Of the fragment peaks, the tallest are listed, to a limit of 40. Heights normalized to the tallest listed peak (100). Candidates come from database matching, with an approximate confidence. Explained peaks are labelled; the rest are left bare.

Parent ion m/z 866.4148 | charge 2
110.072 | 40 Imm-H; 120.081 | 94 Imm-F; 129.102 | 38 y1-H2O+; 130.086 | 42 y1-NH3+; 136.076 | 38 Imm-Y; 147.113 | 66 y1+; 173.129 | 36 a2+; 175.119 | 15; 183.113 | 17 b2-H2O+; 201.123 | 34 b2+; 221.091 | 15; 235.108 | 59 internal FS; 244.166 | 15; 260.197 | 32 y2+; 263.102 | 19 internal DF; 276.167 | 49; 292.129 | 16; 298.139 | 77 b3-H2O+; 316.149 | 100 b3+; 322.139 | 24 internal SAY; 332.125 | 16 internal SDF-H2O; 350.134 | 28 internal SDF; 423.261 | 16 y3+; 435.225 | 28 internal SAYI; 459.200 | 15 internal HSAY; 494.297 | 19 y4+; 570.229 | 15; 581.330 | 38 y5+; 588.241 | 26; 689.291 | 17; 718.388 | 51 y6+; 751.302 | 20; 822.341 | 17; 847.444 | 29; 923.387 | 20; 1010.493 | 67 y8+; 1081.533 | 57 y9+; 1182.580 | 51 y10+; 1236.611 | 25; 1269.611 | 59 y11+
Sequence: LSDFSTAYEHSAYIK
Confidence: 0.99
Modifications: none
Explained intensity: 81%
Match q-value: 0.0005
Residues the ladder does not order: L1-S2, Y8-E9

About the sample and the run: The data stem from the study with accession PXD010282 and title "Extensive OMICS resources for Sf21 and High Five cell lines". Species listed for the study: Spodoptera frugiperda and Trichoplusia ni. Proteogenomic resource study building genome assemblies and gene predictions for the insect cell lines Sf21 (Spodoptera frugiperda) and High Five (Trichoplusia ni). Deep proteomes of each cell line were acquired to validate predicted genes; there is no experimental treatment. Conditions of this sample: strain: Sf21; material: cells; extract: tryptic peptides, high pH reversed-phase prefractionated; method: MaxQuant Andromeda peak list, HCD FTMS. Digest: trypsin. These are deconvoluted peaks, so an ion of higher charge, the precursor included, can appear at its 1+ m/z.